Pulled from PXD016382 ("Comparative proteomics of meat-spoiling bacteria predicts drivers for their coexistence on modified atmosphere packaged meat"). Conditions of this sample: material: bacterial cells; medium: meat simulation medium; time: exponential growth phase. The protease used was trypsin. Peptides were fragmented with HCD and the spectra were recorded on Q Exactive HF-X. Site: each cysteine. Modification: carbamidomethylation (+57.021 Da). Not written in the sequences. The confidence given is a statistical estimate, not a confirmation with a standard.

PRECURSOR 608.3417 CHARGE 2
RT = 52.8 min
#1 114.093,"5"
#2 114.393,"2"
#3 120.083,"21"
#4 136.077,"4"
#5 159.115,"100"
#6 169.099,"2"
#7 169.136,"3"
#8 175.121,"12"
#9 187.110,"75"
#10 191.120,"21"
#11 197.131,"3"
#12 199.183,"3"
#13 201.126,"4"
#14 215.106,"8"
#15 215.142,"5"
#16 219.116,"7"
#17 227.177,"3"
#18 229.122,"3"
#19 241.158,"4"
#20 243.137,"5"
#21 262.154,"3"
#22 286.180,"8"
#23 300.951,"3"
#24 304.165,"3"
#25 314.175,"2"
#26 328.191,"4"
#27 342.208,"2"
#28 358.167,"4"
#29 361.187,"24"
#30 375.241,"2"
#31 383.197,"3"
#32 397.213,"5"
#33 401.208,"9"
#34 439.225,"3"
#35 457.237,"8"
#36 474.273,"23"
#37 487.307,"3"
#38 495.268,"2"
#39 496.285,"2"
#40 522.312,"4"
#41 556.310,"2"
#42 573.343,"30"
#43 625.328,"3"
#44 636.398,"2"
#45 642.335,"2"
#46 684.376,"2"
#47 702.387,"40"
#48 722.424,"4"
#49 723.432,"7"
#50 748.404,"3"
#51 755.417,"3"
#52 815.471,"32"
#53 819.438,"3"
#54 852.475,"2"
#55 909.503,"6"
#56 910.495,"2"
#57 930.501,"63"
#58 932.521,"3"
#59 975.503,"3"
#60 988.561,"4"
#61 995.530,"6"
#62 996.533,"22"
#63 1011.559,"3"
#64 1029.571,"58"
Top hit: SVVDLEVLGER
Chance of being right: 99%
Explained intensity: 76% | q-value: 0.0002
Fragment matches: 159.115 a2+; 187.110 b2+; 930.501 y8+; 1029.571 y9+; 702.387 y6+; 815.471 y7+; 573.343 y5+; 361.187 y3+; 474.273 y4+; 175.121 y1+; 401.208 b4+; 286.180 b3+; 457.237 y8-NH3++; 215.106 internal-VD; 243.137 internal-LE; 215.142 internal-LE-CO; 328.191 internal-VDL; 358.167 internal-DLE; 201.126 internal-DL-CO; 383.197 b4-H2O+; 304.165 y2+; 625.328 b6-H2O+; 1011.559 y9-H2O+; 229.122 internal-DL; 314.175 internal-VVD; 684.376 y6-H2O+; 169.099 b2-H2O+; 496.285 b5-H2O+; 342.208 internal-LEV